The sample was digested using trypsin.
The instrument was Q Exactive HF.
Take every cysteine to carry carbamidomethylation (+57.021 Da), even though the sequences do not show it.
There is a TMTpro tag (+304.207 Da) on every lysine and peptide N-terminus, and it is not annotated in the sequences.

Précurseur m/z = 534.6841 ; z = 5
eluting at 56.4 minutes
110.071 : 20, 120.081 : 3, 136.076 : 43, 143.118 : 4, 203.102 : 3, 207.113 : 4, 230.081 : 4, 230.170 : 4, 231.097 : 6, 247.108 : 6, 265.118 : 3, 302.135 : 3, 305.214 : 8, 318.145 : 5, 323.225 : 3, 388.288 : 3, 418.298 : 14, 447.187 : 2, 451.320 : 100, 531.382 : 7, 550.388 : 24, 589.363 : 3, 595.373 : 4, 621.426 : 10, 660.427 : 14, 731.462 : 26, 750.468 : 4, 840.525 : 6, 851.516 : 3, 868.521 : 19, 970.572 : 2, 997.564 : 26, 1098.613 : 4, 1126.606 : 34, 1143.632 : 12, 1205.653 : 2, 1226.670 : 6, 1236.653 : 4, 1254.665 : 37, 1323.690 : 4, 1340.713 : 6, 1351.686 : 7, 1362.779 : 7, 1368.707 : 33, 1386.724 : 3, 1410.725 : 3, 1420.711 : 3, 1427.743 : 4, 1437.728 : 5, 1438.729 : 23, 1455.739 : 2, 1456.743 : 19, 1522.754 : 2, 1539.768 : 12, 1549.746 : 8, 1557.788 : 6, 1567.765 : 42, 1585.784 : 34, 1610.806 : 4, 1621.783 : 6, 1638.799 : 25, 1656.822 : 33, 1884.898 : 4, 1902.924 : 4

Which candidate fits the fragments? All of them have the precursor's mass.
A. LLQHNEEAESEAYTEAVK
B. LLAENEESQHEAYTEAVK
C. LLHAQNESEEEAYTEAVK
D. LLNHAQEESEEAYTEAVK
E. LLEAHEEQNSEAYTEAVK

E fits best.

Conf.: 0.99
Marked peaks: y1 +K at 451.320, y2 +V at 550.388, y3 +A at 621.426, y4 +E at 750.468, y5 +T at 851.516, b1 +L at 418.298, b2 +L at 531.382, b3 +E at 660.427, b4 +A at 731.462, b5 +H at 868.521, b6 +E at 997.564, b7 +E at 1126.606, b8 +Q at 1254.665, b9 +N at 1368.707, b10 +S at 1455.739, b8-H2O at 1236.653, b9-NH3 at 1351.686, b10-H2O at 1437.728, b11-NH3 at 1567.765, b12-NH3 at 1638.799, a5 at 840.525, a7 at 1098.613, a8 at 1226.670, a9 at 1340.713, a10 at 1427.743, int. TE-CO at 203.102, int. TE at 231.097, int. YT-H2O at 247.108, int. YT at 265.118, int. TEA at 302.135, imm(H) at 110.071, imm(Y) at 136.076, tag ion at 305.214